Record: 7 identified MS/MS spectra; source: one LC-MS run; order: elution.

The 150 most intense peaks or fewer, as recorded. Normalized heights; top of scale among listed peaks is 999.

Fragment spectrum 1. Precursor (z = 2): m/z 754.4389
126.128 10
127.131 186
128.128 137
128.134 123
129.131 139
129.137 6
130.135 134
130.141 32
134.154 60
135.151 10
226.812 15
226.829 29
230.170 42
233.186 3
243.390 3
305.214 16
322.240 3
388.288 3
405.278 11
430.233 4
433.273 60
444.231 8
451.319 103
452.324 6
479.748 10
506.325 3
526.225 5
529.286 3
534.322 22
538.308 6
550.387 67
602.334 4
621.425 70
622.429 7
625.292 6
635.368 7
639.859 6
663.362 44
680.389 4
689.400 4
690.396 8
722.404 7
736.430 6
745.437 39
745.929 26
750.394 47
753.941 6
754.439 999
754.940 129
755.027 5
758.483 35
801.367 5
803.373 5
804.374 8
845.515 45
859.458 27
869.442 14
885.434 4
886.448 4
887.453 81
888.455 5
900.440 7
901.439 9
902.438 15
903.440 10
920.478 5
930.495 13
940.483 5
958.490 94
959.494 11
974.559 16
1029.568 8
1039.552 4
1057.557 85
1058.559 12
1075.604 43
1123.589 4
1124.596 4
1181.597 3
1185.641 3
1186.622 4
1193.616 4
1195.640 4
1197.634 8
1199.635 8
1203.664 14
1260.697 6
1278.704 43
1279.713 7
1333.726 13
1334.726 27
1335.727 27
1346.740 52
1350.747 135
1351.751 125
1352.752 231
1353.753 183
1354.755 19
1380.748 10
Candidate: [+304.2071]-QTESHAVK[+304.2071]
How sure: confident
Next best: none close
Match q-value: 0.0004; Residues whose order the peaks leave open: none
Annotated peaks:
ion	m/z
y1 +K[+304.2071]	451.319
y2 +V	550.387
y3 +A	621.425
y4 +H	758.483
y5 +S	845.515
y6 +E	974.559
y7 +T	1075.604
y7++	538.308
b1 +[+304.2071]-Q	433.273
b2 +T	534.322
b3 +E	663.362
b4 +S	750.394
b5 +H	887.453
b5++	444.231
b6 +A	958.490
b6++	479.748
b7 +V	1057.557
b7++	529.286
b5-H2O	869.442
b6-H2O	940.483
b7-H2O	1039.552
a1	405.278
a2	506.325
a3	635.368
a4	722.404
a5	859.458
a6	930.495
a7	1029.568
prec-H2O++	745.437
prec-NH3++	745.929
prec++	754.439
tag ion	305.214
tag reporter	126.128
tag reporter	127.131
tag reporter	128.128
tag reporter	128.134
tag reporter	129.131
tag reporter	129.137
tag reporter	130.135
tag reporter	130.141
tag reporter	134.154
tag reporter	135.151
y1 iso1	452.324
y3 iso1	622.429
prec++ iso1	754.940
b5 iso1	888.455
b6 iso1	959.494
b7 iso1	1058.559

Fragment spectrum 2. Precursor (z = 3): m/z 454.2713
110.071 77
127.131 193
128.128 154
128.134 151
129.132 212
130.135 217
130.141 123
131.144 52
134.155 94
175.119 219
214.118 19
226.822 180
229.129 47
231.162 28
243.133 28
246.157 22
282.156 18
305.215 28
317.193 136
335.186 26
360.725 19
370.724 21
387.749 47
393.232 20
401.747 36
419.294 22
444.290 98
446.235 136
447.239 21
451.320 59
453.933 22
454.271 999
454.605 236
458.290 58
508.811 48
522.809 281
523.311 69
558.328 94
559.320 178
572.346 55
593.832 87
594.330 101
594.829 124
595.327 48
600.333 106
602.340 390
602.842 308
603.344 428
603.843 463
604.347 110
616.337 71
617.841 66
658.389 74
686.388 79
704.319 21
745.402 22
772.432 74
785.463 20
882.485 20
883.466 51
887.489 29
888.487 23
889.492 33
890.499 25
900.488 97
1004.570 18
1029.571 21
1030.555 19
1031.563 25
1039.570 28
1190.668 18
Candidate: [+304.2071]-RQNVLEAAR
How sure: confident
Next best: none close
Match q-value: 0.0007; Residues whose order the peaks leave open: none
Annotated peaks:
ion	m/z
y1 +R	175.119
y2 +A	246.157
y3 +A	317.193
y4 +E	446.235
y5 +L	559.320
y6 +V	658.389
y7 +N	772.432
y8 +Q	900.488
b1++ +[+304.2071]-R	231.162
b4++ +QNV	401.747
b5++ +L	458.290
b6++ +E	522.809
b7++ +A	558.328
y2-NH3	229.129
y8-H2O	882.485
y8-NH3	883.466
b2-NH3	572.346
b3-NH3	686.388
b4-NH3	785.463
b4-NH3++	393.232
prec+++	454.271
tag ion	305.215
tag reporter	127.131
tag reporter	128.128
tag reporter	128.134
tag reporter	129.132
tag reporter	130.135
tag reporter	130.141
tag reporter	131.144
tag reporter	134.155
y4 iso1	447.239
prec+++ iso1	454.605
b6++ iso1	523.311

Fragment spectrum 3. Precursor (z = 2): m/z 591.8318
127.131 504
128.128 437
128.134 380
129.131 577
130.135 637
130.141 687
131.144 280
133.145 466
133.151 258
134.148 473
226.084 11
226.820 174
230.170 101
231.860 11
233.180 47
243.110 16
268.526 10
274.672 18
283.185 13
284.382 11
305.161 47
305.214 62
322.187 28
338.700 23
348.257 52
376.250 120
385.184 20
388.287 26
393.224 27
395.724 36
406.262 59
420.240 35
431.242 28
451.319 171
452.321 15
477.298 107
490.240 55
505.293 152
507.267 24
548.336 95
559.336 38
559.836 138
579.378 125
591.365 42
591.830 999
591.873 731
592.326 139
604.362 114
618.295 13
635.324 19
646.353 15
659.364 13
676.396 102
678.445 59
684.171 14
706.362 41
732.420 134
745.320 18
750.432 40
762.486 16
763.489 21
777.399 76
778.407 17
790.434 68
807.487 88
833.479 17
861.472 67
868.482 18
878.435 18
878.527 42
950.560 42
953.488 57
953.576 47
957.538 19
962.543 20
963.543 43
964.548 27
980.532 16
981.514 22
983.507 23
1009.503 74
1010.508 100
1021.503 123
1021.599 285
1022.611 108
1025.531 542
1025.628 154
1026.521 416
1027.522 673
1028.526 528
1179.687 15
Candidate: [+304.2071]-TAAQNAFR
How sure: confident
Next best: none close
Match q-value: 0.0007; Residues whose order the peaks leave open: F7-R8
Annotated peaks:
ion	m/z
y2 +FR	322.187
y3 +A	393.224
y4 +N	507.267
y5 +Q	635.324
y6 +A	706.362
y7 +A	777.399
b1 +[+304.2071]-T	406.262
b2 +A	477.298
b3 +A	548.336
b4 +Q	676.396
b5 +N	790.434
b6 +A	861.472
y2-NH3	305.161
y4-NH3	490.240
y5-NH3	618.295
b4-NH3	659.364
a6	833.479
prec++	591.830
tag ion	305.214
tag reporter	127.131
tag reporter	128.128
tag reporter	128.134
tag reporter	129.131
tag reporter	130.135
tag reporter	130.141
tag reporter	131.144
tag reporter	133.145
tag reporter	133.151
tag reporter	134.148
y7 iso1	778.407

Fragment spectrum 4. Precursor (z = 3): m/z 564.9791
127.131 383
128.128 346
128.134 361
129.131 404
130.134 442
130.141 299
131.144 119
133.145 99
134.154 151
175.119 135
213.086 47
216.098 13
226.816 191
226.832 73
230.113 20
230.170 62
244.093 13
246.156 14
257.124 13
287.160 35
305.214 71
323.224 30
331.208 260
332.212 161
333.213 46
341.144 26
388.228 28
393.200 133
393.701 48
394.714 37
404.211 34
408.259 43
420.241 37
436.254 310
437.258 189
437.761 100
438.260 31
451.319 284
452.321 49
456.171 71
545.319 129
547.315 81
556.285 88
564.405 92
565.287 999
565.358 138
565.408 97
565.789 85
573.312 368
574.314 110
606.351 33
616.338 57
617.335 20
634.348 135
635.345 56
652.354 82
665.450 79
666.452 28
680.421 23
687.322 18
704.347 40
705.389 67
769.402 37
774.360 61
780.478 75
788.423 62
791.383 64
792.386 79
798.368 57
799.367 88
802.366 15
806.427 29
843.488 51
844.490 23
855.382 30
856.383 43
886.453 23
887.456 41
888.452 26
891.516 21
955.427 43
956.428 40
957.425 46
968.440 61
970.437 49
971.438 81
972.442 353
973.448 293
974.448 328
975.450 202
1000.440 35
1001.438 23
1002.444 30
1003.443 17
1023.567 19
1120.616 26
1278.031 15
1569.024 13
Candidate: [+304.2071]-MHPDQDTLK[+304.2071]
How sure: confident
Next best: none close
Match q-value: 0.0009; Residues whose order the peaks leave open: T7-L8
Annotated peaks:
ion	m/z
y1 +K[+304.2071]	451.319
y3 +TL	665.450
y4 +D	780.478
y6 +DQ	1023.567
y7 +P	1120.616
b1 +[+304.2071]-M	436.254
b2 +H	573.312
b2++	287.160
b4++ +PD	393.200
y5-NH3	891.516
b3-H2O	652.354
a1	408.259
a2	545.319
int PDQ	341.144
int PDQD	456.171
tag ion	305.214
tag reporter	127.131
tag reporter	128.128
tag reporter	128.134
tag reporter	129.131
tag reporter	130.134
tag reporter	130.141
tag reporter	131.144
tag reporter	133.145
tag reporter	134.154
b4++ iso1	393.701
b1 iso1	437.258
b1 iso2	438.260
y1 iso1	452.321
b2 iso1	574.314
y3 iso1	666.452

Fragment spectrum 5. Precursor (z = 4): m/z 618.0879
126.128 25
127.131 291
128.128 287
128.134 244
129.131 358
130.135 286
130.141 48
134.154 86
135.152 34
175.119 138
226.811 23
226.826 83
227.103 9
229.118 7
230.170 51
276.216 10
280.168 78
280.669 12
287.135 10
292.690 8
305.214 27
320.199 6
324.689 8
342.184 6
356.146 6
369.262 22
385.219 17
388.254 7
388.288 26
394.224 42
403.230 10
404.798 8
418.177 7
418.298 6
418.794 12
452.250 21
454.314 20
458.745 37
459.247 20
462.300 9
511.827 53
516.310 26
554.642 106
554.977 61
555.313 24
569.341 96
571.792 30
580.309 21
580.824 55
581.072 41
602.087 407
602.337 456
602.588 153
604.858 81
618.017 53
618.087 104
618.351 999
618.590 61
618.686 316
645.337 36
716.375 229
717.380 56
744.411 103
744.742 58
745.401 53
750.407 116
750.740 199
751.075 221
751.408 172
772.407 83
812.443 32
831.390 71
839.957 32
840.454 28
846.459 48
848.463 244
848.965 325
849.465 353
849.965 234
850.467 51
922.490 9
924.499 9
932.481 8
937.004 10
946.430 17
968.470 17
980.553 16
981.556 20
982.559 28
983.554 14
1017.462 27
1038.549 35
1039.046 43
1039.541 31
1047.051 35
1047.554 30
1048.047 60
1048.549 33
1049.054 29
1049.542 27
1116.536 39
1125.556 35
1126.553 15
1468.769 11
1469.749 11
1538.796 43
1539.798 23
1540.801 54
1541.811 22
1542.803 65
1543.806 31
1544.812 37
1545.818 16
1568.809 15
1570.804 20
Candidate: [+304.2071]-M[+15.9949]QIDSK[+304.2071]PEELDRLDR
How sure: fairly confident
Next best: none close
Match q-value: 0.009; Residues whose order the peaks leave open: I3-D4, S5-K6, P7-E8, L10-D11, L13-D14
Annotated peaks:
ion	m/z
y1 +R	175.119
y3 +LD	403.230
y4++ +R	280.168
y6++ +LD	394.224
y7++ +E	458.745
y9++ +PE	571.792
y11+++ +SK[+304.2071]	554.642
b1 +[+304.2071]-M[+15.9949]	452.250
b2 +Q	580.309
y3-H2O	385.219
y9-NH3	1125.556
y13-NH3++	937.004
b2-CH4SO	516.310
prec-CH4SO++++	602.087
prec++++	618.087
tag ion	305.214
tag reporter	126.128
tag reporter	127.131
tag reporter	128.128
tag reporter	128.134
tag reporter	129.131
tag reporter	130.135
tag reporter	130.141
tag reporter	134.154
tag reporter	135.152
y4++ iso1	280.669
y7++ iso1	459.247
y11+++ iso1	554.977
y11+++ iso2	555.313
prec-CH4SO++++ iso1	602.337
prec-CH4SO++++ iso2	602.588
y9-NH3 iso1	1126.553
Likely interfering peptide: [+304.2071]-K[+304.2071]VADDAPLMER, charge 3, m/z 618.35; its peaks: y5 645.337, y6 716.375, y8 946.430, y9 1017.462, y10 1116.536

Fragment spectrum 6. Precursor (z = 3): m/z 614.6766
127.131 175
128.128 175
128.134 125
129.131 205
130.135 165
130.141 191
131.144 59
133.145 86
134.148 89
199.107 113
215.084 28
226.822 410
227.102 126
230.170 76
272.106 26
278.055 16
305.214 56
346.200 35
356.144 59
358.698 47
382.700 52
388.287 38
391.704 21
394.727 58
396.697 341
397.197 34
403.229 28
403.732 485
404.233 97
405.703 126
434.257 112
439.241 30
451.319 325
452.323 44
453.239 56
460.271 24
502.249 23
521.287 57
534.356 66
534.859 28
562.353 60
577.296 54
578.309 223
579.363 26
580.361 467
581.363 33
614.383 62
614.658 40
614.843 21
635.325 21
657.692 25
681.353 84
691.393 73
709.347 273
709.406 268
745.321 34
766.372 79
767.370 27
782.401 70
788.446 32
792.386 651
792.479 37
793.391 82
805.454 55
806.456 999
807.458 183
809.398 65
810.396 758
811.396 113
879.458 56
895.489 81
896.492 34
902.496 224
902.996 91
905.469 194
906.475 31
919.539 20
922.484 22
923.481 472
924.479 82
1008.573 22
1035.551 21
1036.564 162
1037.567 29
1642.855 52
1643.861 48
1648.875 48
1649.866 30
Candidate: [+304.2071]-ESGMTLLPEEK[+304.2071]
How sure: confident
Next best: none close
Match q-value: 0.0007; Residues whose order the peaks leave open: none
Annotated peaks:
ion	m/z
y1 +K[+304.2071]	451.319
y2 +E	580.361
y3 +E	709.406
y4 +P	806.456
y4++	403.732
y5 +L	919.539
y5++	460.271
b1 +[+304.2071]-E	434.257
b2 +S	521.287
b3 +G	578.309
b4 +M	709.347
b5 +T	810.396
b6 +L	923.481
b7 +L	1036.564
y2-H2O	562.353
y3-H2O	691.393
y3-H2O++	346.200
y4-H2O	788.446
y4-H2O++	394.727
b5-H2O	792.386
b6-H2O	905.469
a4	681.353
a5	782.401
a6	895.489
a7	1008.573
int PE-CO	199.107
int PE	227.102
int PEE	356.144
tag ion	305.214
tag reporter	127.131
tag reporter	128.128
tag reporter	128.134
tag reporter	129.131
tag reporter	130.135
tag reporter	130.141
tag reporter	131.144
tag reporter	133.145
tag reporter	134.148
y4++ iso1	404.233
y1 iso1	452.323
y2 iso1	581.363
b5-H2O iso1	793.391
y4 iso1	807.458
b5 iso1	811.396
a6 iso1	896.492
b6-H2O iso1	906.475
b6 iso1	924.479
b7 iso1	1037.567

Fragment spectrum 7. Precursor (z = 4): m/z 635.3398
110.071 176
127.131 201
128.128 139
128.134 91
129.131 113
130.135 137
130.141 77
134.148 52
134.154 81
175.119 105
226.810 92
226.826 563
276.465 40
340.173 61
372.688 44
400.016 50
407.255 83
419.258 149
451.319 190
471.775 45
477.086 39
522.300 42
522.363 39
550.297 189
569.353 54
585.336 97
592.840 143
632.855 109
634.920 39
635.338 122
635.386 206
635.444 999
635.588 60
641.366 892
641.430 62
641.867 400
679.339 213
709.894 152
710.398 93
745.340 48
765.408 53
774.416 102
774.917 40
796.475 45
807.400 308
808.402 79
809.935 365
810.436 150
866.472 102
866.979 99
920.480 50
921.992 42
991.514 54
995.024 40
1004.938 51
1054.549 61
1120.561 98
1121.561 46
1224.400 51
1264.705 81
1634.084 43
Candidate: [+304.2071]-NMEQIAEHPLEENLAALRR
How sure: confident
Next best: none close
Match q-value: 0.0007; Residues whose order the peaks leave open: L10-E11, N13-R18
Annotated peaks:
ion	m/z
y1 +R	175.119
y7++	407.255
y8++ +E	471.775
y10++ +LE	592.840
y11++ +P	641.366
y12++ +H	709.894
y13++ +E	774.416
y14++ +A	809.935
y15++ +I	866.472
y17++ +EQ	995.024
b1 +[+304.2071]-N	419.258
b2 +M	550.297
b3 +E	679.339
b4 +Q	807.400
b5 +I	920.480
b6 +A	991.514
b7 +E	1120.561
y5-NH3	569.353
y7-NH3	796.475
y11-NH3	1264.705
y11-NH3++	632.855
y13-H2O++	765.408
y16-NH3++	921.992
a2	522.300
prec++++	635.338
imm H	110.071
tag reporter	127.131
tag reporter	128.128
tag reporter	128.134
tag reporter	129.131
tag reporter	130.135
tag reporter	130.141
tag reporter	134.148
tag reporter	134.154
prec++++ iso1	635.588
y11++ iso1	641.867
y12++ iso1	710.398
y13++ iso1	774.917
b4 iso1	808.402
y14++ iso1	810.436
y15++ iso1	866.979
b7 iso1	1121.561

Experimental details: Cleavage enzyme: trypsin. Which instrument? Orbitrap Fusion Lumos.